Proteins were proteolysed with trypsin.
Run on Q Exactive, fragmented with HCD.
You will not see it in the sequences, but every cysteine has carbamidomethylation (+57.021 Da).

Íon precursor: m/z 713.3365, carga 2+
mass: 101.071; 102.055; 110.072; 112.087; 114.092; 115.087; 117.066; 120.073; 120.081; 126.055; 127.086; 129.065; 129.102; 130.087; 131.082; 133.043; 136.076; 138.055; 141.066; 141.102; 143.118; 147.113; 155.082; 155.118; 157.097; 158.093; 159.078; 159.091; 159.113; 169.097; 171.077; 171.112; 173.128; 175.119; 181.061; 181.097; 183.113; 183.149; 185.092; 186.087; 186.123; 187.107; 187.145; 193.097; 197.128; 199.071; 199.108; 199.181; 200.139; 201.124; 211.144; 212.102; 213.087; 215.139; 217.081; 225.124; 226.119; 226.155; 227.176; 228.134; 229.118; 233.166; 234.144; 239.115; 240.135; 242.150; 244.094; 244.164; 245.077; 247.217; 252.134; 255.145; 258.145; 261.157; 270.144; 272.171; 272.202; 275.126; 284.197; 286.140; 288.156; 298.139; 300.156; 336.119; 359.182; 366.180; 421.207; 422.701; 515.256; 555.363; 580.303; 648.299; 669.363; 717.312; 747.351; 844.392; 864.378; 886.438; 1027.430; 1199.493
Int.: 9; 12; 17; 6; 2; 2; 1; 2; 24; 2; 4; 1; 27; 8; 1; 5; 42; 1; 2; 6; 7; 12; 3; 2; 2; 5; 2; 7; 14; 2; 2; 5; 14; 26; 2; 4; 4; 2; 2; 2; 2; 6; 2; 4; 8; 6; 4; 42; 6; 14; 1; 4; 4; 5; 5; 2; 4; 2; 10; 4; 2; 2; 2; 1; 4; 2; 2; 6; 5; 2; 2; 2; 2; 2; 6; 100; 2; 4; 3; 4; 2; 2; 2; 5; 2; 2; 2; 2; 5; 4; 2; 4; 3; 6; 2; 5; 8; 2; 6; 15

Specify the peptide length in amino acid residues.
Residue count: 12.

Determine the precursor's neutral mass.
1424.658 Da, obtained as 2 × (m/z − 1.00728).

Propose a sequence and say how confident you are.
1) IIGDYFSDQDPR 99%

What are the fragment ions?
imm. Q = 101.071, imm. R-17 = 112.087, imm. F = 120.081, imm. Y = 136.076, internal-IG-28 = 143.118, y(1)-17 = 158.093, internal-IG = 171.112, y(1) = 175.119, internal-DP-28 = 185.092, a(2) = 199.181, internal-DP = 213.087, b(2) = 227.176, internal-DQ = 244.094, y(2)-17 = 255.145, y(2) = 272.171, b(3) = 284.197, internal-IGD = 286.140, internal-GDY = 336.119, y(4) = 515.256, y(6) = 717.312, y(7) = 864.378, y(8) = 1027.430, y(10) = 1199.493

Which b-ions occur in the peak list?
b2 and b3.

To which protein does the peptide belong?
Integrator complex subunit 4 (INTS4, Q96HW7), residues 199 to 210.

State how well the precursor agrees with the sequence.
That is an error of +0.9 ppm, since the calculated m/z is 713.3359.

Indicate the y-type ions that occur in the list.
y1, y2, y4, y6, y7, y8 and y10.